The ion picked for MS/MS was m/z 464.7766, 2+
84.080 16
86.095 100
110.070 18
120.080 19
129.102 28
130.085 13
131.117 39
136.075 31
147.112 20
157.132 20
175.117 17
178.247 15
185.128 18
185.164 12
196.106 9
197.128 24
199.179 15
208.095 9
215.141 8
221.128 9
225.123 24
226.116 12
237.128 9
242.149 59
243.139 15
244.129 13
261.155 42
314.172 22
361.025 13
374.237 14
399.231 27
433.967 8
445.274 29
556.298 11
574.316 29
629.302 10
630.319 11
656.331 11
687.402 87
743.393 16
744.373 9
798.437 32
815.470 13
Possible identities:
1. LQLEALNK, 99%
Mods: none
Molecular formula: C41H73N11O13
Calculated monoisotopic mass: 927.5389 Da
Explained intensity: 62%
Bond coverage: 6 of 7
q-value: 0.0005
Observed mass: 927.539 Da
Assignments:
84.080 16 immonium K-NH3
86.095 100 immonium L/I
110.070 18 n/a
120.080 19 n/a
129.102 28 y1-H2O
130.085 13 y1-NH3
131.117 39 n/a
136.075 31 n/a
147.112 20 y1
157.132 20 internal-AL-CO
175.117 17 n/a
178.247 15 n/a
185.128 18 internal-AL
185.164 12 n/a
196.106 9 n/a
197.128 24 n/a
199.179 15 n/a
208.095 9 n/a
215.141 8 n/a
221.128 9 n/a
225.123 24 b2-NH3
226.116 12 n/a
237.128 9 n/a
242.149 59 b2
243.139 15 n/a
244.129 13 y2-NH3
261.155 42 y2
314.172 22 internal-LEA
361.025 13 n/a
374.237 14 y3
399.231 27 y7-H2O(2+)
433.967 8 n/a
445.274 29 y4
556.298 11 n/a
574.316 29 y5
629.302 10 n/a
630.319 11 n/a
656.331 11 n/a
687.402 87 y6
743.393 16 n/a
744.373 9 n/a
798.437 32 y7-NH3
815.470 13 n/a

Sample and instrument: Sample conditions: organism: Saccharomyces cerevisiae. The digestion used trypsin. Fragmentation type: HCD.